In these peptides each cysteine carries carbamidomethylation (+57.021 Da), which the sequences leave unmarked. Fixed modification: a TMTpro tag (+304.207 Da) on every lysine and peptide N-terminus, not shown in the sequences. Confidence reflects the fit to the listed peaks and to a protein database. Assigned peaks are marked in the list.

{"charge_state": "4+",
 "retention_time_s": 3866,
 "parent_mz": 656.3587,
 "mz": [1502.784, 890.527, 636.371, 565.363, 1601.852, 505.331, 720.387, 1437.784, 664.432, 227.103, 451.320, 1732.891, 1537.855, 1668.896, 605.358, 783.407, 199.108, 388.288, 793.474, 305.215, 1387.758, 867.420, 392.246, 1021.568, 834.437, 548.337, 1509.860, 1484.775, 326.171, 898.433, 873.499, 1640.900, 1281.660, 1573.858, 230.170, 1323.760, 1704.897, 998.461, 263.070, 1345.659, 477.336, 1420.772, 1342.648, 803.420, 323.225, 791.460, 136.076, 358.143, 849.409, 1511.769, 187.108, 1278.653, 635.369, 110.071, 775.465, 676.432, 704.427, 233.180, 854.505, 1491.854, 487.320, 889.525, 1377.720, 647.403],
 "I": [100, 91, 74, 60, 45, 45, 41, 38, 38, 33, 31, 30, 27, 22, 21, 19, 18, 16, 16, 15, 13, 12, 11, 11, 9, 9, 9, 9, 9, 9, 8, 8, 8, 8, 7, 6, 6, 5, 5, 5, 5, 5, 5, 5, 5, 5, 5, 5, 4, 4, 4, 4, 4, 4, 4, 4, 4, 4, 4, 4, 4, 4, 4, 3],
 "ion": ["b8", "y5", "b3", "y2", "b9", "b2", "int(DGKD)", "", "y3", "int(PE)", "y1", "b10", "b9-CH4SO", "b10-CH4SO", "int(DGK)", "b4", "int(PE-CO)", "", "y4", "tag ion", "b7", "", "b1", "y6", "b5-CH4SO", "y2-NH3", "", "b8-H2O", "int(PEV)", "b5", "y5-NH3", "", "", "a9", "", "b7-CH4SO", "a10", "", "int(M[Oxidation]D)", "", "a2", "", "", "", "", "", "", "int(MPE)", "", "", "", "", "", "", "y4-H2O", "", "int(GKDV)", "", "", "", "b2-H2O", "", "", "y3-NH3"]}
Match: SIMM[Oxidation]DGKDVMPEVNK
Chance of being right: 0.99
Modified residues: oxidation on M4
Formula: C94[13C]21H195N21[15N]6O34S3
Theoretical neutral mass: 2621.4049 Da
Intensity explained: 82%
Cleavages seen: 13 of 14
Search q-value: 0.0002
Protein match: Glucose-6-phosphate isomerase (Gpi, Q6P6V0)

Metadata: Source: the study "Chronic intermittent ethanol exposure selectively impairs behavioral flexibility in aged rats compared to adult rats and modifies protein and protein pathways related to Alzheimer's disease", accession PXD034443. The sample originates from Rattus norvegicus. Sample details: material: hippocampus; time: aged (70 weeks old at start); tmt mix: ethanol gavage and water gavage rats; fraction: 4. Proteins were digested with trypsin. Instrument = Q Exactive HF.